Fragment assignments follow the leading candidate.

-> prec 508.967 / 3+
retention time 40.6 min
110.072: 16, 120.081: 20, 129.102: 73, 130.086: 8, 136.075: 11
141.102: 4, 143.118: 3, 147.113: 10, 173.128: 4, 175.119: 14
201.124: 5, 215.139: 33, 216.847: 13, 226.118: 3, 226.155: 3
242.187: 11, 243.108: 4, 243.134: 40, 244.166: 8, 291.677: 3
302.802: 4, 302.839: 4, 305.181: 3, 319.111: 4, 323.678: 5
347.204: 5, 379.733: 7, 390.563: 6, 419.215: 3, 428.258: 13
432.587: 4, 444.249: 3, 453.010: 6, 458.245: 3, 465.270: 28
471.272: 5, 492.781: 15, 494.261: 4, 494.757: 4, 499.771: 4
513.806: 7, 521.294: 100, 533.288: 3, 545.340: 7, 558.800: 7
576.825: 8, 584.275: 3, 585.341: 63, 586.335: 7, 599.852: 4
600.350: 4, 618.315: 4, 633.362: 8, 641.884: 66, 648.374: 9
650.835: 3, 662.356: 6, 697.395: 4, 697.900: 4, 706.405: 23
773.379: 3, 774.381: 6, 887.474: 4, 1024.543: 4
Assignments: y1 at 175.119, a2 at 215.139, internal-LK at 242.187, b2 at 243.134, y6^2 at 379.733, y10^3 at 390.563, y11^3 at 428.258, y12^3 at 471.272, y8^2 at 492.781, y9^2 at 521.294, y10-17^2 at 576.825, y10^2 at 585.341, y11^2 at 641.884, y12-18^2 at 697.395, y12-18^2 13C at 697.900, y12^2 at 706.405
Leading candidate: IELKGPENTLRVR (very strong)
Elemental formula: C66H117N21O20
Calculated mass: 1523.8784 Da
Intensity explained: 53%
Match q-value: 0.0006
Protein match: E3 ubiquitin-protein ligase MYCBP2 (Mycbp2, Q7TPH6)
Precursor neutral mass: 1523.879 Da
Residues whose order the peaks leave open: P6-E7, N8-V12

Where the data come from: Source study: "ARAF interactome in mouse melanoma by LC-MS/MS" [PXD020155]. This one is from Mus musculus. Conditions of this sample: strain: NRAS-mutated mouse melanoma cells; material: cultured melanoma cells; medium: HAM F-12 with 10% fetal bovine serum; extract: anti-ARAF immunoprecipitation, on-bead tryptic digest. Enzyme used for proteolysis: trypsin. Recorded with HCD fragmentation (instrument: Q Exactive HF-X).